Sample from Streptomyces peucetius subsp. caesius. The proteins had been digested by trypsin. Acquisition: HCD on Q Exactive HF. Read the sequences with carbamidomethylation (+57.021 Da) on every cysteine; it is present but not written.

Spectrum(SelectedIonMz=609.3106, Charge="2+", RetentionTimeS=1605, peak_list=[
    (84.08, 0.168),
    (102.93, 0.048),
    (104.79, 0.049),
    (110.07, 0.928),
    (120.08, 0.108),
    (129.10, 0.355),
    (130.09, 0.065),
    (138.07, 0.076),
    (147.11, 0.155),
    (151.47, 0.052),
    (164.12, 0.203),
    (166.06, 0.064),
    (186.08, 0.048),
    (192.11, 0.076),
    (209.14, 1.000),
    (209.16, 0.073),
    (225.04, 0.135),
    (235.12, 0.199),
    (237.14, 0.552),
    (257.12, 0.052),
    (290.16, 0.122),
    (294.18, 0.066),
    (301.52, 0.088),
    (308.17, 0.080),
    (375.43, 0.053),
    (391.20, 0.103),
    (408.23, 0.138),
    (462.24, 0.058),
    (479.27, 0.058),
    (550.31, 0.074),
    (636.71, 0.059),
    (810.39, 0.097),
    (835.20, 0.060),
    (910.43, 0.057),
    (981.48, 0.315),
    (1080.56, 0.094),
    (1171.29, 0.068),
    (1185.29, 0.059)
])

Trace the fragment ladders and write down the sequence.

The precursor, m/z 609.3106 with charge state 2+, has neutral mass 1216.607 Da.

y ladder from the C-terminus, baseline water + proton = 19.018:
y1 147.11: +128.09 = K
y2 294.18: +147.07 = F
y3 408.23: +114.05 = N
y4 479.27: +71.04 = A
y5 550.31: +71.04 = A
y 981.48: +431.17 = a stretch of undetermined residues
y 1080.56: +99.08 = V
Last y -> MH+ (whole peptide): 137.05 = H

b ladder from the N-terminus, baseline proton = 1.007:
b2 237.14: +236.13 = a gap, perhaps H + V
b3 308.17: +71.03 = A
b 810.39: +502.22 = a stretch of undetermined residues
Spacing between the final b ion and MH+ minus water: 389.21 = a stretch of undetermined residues

The complement of y 550.31 lies 360.14 from b 308.17: a stretch of undetermined residues

Putting the steps together: HVA{360.14}AANFK. This is not a full sequence.

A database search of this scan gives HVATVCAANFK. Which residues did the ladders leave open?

360.14 Da is TVC[+57.0215], whose residues add up to 360.147.
Peptide mass: 1216.602 Da (calculated).

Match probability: 0.99
Assigned peaks: 84.08 is immonium K-NH3 | 110.07 is immonium H | 120.08 is immonium F | 129.10 is y1-H2O | 130.09 is y1-NH3 | 147.11 is y1 | 209.14 is a2 | 237.14 is b2 | 257.12 is internal-AAN | 290.16 is b3-H2O | 294.18 is y2 | 308.17 is b3 | 391.20 is b4-H2O | 408.23 is y3 | 462.24 is y4-NH3 | 479.27 is y4 | 550.31 is y5 | 810.39 is b8 | 910.43 is y8 | 981.48 is y9 | 1080.56 is y10